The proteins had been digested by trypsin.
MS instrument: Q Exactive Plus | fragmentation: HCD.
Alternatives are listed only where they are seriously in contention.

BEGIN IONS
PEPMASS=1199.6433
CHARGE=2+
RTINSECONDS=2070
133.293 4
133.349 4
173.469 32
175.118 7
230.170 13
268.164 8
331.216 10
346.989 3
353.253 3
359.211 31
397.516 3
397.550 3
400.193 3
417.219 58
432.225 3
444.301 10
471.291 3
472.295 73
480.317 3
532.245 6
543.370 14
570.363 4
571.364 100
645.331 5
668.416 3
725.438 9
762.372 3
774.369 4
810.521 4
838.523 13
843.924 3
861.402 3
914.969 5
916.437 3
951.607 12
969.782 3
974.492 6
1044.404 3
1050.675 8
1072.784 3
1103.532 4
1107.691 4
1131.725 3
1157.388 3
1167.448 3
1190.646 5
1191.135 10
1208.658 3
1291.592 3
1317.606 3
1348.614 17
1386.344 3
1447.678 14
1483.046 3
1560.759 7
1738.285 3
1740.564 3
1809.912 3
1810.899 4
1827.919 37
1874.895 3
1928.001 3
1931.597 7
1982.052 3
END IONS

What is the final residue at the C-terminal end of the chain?
R = arginine.

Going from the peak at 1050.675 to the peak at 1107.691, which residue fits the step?
The step is 57.016; glycine (G) has residue mass 57.021 and matches it.

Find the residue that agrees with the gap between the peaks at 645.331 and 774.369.
Measured gap 129.038 versus residue mass 129.043: a match to glutamate (E).

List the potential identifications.
(+229.16)-EIVPGLIVGGMELSEIDGANR 99%

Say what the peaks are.
175.118 y1, 417.219 y4, 532.245 y5, 645.331 y6, 774.369 y7, 861.402 y8, 974.492 y9, 1103.532 y10, 1291.592 y12, 1348.614 y13, 1447.678 y14, 1560.759 y15, 1827.919 y18, 359.211 b1, 472.295 b2, 571.364 b3, 668.416 b4, 725.438 b5, 838.523 b6, 951.607 b7, 1050.675 b8, 1107.691 b9, 1982.052 b17, 400.193 y4-NH3, 1809.912 y18-H2O, 1810.899 y18-NH3, 331.216 a1, 444.301 a2, 543.370 a3, 810.521 a6, 1190.646 precursor-H2O++, 1191.135 precursor-NH3++, 268.164 internal-PGL, 480.317 internal-PGLIV, 230.170 tag ion

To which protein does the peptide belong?
Thiamine thiazole synthase (CTHT_0017160, G0S2G6, Chaetomium thermophilum), residues 278 to 298.

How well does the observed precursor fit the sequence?
The deviation from the calculated m/z of 1199.6461 is -2.3 ppm.